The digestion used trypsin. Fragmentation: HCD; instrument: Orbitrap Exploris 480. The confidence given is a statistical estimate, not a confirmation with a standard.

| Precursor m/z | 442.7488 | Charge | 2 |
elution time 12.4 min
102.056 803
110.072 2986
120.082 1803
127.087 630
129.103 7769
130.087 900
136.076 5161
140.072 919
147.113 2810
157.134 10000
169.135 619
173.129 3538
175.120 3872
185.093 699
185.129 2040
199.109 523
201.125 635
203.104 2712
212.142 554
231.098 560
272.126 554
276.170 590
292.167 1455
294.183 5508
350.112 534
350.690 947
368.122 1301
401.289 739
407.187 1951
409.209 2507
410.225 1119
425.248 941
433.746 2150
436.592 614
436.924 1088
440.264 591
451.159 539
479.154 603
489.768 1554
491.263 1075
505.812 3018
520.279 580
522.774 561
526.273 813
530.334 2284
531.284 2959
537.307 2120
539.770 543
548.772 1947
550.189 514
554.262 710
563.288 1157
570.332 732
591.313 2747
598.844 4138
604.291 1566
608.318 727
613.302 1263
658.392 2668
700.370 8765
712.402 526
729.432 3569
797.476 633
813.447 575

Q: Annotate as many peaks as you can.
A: 147.113 [y1 +K]; 294.183 [y2 +F]; 409.209 [y3 +D]; 537.307 [y4 +K]; 700.370 [y5 +Y]; 350.690 [y5 2+]; 813.447 [y6 +I]; 185.129 [b2 +AI]; 591.313 [b5 +YKD]; 129.103 [y1-H2O]; 130.087 [y1-NH3]; 276.170 [y2-H2O]; 520.279 [y4-NH3]; 157.134 [a2]; 433.746 [precursor-H2O 2+]; 292.167 [internal YK]; 554.262 [internal YKDF]; 120.082 [immonium F]; 136.076 [immonium Y]

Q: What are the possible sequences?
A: AIYKDFK
Confidence: high

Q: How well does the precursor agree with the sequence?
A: Calculated m/z: 442.7475; error: +3.0 ppm.